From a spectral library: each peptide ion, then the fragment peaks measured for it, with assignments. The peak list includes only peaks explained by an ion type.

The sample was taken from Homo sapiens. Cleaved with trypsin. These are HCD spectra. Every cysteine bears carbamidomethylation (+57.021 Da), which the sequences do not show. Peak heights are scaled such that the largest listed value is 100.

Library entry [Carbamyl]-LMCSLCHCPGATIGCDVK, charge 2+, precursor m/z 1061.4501
mz:246.1804; rel:47; label:y(2)
mz:333.0856; rel:9; label:int(GCD)
mz:361.2094; rel:8; label:y(3)
mz:448.1667; rel:7; label:b(3)
mz:578.2612; rel:53; label:y(5)
mz:691.3428; rel:11; label:y(6)
mz:792.3882; rel:39; label:y(7)
mz:917.8815; rel:27; label:y(16)^2
mz:945.3766; rel:12; label:b(7)
mz:983.4111; rel:14; label:y(17)^2
mz:1017.5051; rel:100; label:y(10)
mz:1052.9501; rel:41; label:p-NH3^2
mz:1077.4124; rel:11; label:a(8)
mz:1105.3992; rel:50; label:b(8)
mz:1177.5446; rel:52; label:y(11)
mz:1314.5892; rel:45; label:y(12)
mz:1330.5253; rel:11; label:b(11)
mz:1674.7573; rel:12; label:y(15)
mz:1876.7412; rel:38; label:b(16)
Reliability: confident, 99%

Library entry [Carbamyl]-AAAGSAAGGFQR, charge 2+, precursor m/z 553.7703
mz:87.0558; rel:6; label:a(1)
mz:115.0504; rel:30; label:b(1)
mz:115.0867; rel:6; label:int(AA-CO)
mz:143.0812; rel:11; label:int(AA)
mz:145.0605; rel:4; label:int(GS)
mz:158.0921; rel:7; label:a(2)
mz:175.1190; rel:12; label:y(1)
mz:186.0871; rel:100; label:b(2)
mz:198.0873; rel:4; label:int(AGS-H2O)
mz:200.1012; rel:5; label:int(AAG)
mz:216.0973; rel:5; label:int(AGS)
mz:229.1303; rel:10; label:a(3)
mz:257.1241; rel:54; label:b(3)
mz:287.1341; rel:5; label:int(AAGS)
mz:303.1777; rel:5; label:y(2)
mz:314.1453; rel:33; label:b(4)
mz:383.1668; rel:21; label:b(5)-H2O
mz:388.1955; rel:4; label:y(8)-H2O^2
mz:401.1772; rel:8; label:b(5)
mz:416.7057; rel:4; label:y(9)-H2O^2
mz:450.2457; rel:4; label:y(3)
mz:452.2231; rel:6; label:y(10)-H2O^2
mz:454.2037; rel:21; label:b(6)-H2O
mz:472.2169; rel:4; label:b(6)
mz:507.2692; rel:12; label:y(4)
mz:564.2883; rel:57; label:y(5)
mz:635.3256; rel:59; label:y(6)
mz:706.3619; rel:34; label:y(7)
mz:793.3944; rel:28; label:y(8)
mz:832.4073; rel:10; label:y(9)-H2O
mz:850.4155; rel:70; label:y(9)
mz:921.4540; rel:16; label:y(10)
mz:992.4871; rel:5; label:y(11)
Reliability: confident, 99%